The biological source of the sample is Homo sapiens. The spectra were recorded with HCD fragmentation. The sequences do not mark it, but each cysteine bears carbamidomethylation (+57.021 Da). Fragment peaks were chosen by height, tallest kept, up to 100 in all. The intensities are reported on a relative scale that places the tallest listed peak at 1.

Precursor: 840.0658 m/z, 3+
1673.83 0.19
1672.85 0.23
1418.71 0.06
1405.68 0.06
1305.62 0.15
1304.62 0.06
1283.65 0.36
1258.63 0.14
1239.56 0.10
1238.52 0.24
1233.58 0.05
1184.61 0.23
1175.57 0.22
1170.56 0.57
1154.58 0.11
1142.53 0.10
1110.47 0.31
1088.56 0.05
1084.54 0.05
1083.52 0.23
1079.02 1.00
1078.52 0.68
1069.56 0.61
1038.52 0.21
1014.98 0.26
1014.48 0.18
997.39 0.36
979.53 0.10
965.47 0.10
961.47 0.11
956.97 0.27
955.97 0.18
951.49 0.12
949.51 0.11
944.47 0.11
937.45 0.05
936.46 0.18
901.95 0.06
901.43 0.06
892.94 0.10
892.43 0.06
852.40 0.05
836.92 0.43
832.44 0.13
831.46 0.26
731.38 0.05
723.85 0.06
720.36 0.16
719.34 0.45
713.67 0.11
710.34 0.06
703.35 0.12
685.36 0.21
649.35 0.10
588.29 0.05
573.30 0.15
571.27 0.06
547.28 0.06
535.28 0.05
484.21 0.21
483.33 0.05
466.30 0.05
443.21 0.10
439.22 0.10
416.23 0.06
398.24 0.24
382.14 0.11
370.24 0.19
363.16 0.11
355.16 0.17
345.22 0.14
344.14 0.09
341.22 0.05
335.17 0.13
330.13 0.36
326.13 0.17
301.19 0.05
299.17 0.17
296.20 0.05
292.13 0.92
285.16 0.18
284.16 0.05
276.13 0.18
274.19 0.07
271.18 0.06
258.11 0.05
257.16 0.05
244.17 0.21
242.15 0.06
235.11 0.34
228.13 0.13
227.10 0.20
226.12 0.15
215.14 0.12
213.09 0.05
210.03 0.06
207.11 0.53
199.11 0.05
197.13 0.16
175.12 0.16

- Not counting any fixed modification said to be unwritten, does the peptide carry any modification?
  Yes, specifically deamidation on Q8.

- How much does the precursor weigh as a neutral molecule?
  2517.176 Da; that is (m/z − 1.00728) times 3.

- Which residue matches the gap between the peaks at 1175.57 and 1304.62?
  That is a gap of 129.05, so it matches glutamate (E) (residue mass 129.04).

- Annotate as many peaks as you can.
  1079.02 → y19^2+i
292.13 → b3
1078.52 → y19^2
207.11 → a2
836.92 → y15^2
235.11 → b2
956.97 → y17-NH3^2
1672.85 → y15
1175.57 → y10
484.21 → PEQQ(deam) internal
1038.52 → y9
276.13 → FGA internal
355.16 → PEQ internal
175.12 → y1
226.12 → GAP internal
335.17 → a4
951.49 → y8
363.16 → b4
965.47 → y17^2
1142.53 → y21^2
892.94 → y16-NH3^2
274.19 → y2
1304.62 → y11
547.28 → y5
901.43 → y16^2
892.43 → y16-H2O^2
710.34 → y6
257.16 → y2-NH3
588.29 → y10^2

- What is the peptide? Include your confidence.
  SFGAPEQQ(deam)PSALEHSIQYSGEVR
Posterior probability: 0.85
Alternative assignments: SFGAPEQ(deam)QPSALEHSIQYSGEVR - 0.10

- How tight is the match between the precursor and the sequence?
  Theoretical m/z 840.0663; mass error -0.6 ppm.